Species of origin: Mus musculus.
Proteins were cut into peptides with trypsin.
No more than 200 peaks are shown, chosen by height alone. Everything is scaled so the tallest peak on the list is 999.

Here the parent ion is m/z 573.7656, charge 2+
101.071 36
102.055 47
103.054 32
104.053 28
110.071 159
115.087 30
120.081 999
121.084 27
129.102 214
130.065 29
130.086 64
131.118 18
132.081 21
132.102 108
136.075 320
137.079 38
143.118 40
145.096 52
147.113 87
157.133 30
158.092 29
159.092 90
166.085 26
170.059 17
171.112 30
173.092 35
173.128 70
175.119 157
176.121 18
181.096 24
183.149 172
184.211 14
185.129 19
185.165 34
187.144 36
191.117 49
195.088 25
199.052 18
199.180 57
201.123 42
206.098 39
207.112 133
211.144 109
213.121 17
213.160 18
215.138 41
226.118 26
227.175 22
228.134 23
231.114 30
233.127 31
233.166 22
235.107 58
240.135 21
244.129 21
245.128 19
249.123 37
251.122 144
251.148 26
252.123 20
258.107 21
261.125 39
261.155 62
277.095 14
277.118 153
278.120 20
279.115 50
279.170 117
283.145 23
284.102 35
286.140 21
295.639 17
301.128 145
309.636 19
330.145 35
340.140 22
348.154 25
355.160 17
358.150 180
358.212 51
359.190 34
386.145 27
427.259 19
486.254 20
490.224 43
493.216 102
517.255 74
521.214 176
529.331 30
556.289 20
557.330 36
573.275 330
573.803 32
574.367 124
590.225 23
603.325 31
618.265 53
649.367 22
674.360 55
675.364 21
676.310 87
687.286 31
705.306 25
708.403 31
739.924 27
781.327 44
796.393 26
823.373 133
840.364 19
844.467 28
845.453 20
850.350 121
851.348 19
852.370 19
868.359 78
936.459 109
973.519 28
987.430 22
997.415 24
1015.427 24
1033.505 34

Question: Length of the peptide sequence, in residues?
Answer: 9 amino acid residues.

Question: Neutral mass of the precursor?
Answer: The value is 1145.517 Da, the product of (m/z − 1.00728) and 2.

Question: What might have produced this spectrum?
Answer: YHGYPYSFL
Confidence: 0.99

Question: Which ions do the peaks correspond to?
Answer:
132.102	y1
279.170	y2
301.128	b2
358.150	b3
521.214	b4
618.265	b5
309.636	b5^2
781.327	b6
868.359	b7
1015.427	b8
340.140	b3-H2O
850.350	b7-H2O
997.415	b8-H2O
493.216	a4
840.364	a7
987.430	a8
330.145	PYS-H2O internal
348.154	PYS internal
110.071	H immonium
120.081	F immonium
136.075	Y immonium
121.084	F immonium+i
137.079	Y immonium+i
851.348	b7-H2O+i

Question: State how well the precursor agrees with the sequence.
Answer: With a calculated m/z of 573.7664, the error comes to -1.3 ppm.

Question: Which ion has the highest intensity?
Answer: The peak at m/z 120.081 belongs to F immonium, i.e. the immonium ion of phenylalanine.

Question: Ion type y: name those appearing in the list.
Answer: y1 and y2.